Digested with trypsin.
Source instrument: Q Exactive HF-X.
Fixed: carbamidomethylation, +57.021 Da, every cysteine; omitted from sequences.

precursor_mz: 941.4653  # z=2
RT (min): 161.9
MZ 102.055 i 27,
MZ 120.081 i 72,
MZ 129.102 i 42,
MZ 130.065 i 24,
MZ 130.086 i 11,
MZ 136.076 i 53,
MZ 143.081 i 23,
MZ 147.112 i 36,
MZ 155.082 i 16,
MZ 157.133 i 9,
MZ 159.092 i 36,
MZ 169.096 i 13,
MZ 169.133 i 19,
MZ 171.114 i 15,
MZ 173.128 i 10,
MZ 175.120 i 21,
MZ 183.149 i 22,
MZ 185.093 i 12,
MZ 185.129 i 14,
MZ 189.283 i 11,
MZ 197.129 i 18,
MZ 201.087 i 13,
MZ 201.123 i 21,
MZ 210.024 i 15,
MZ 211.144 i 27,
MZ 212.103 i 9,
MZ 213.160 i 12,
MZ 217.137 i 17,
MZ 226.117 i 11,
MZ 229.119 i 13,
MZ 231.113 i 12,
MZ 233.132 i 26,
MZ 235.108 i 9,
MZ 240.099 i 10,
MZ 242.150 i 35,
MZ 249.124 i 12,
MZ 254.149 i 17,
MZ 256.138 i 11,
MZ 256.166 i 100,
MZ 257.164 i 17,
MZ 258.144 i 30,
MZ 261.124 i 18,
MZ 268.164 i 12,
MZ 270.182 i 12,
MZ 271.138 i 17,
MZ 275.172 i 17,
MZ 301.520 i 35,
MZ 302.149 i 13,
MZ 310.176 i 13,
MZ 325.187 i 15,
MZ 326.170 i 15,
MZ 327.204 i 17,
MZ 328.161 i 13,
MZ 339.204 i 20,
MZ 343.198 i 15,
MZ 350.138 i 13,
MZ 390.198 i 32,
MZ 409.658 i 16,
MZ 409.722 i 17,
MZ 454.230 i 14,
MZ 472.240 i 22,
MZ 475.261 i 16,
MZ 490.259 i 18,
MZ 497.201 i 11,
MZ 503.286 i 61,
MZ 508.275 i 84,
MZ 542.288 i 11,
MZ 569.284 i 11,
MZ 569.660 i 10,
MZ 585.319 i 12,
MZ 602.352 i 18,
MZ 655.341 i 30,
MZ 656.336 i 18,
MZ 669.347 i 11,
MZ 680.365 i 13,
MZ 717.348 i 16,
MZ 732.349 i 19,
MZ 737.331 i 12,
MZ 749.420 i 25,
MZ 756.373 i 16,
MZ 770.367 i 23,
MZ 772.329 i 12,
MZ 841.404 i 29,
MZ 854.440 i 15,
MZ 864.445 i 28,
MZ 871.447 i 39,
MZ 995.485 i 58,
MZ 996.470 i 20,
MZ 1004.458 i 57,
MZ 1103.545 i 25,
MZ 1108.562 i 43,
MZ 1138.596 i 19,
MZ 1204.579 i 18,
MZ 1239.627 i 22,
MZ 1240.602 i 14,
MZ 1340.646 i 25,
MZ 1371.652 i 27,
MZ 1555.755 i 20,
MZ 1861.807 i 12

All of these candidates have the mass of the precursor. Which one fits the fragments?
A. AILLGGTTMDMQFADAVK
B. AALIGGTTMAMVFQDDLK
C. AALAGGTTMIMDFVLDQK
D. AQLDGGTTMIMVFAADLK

Option C, AALAGGTTMIMDFVLDQK. Matched ions (b and y): 3 for A, 6 for B, 16 for C and 3 for D.

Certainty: strong
Marked peaks:
120.081 → immonium F
129.102 → y1-H2O
130.086 → y1-NH3
143.081 → b2
147.112 → y1
242.150 → internal LAG
256.166 → b3
258.144 → y2-NH3
275.172 → y2
327.204 → b4
390.198 → y3
503.286 → y4
542.288 → b7
585.319 → y5-NH3
602.352 → y5
749.420 → y6
756.373 → b9-H2O
864.445 → y7
995.485 → y8
1108.562 → y9
1239.627 → y10
1340.646 → y11
1555.755 → y14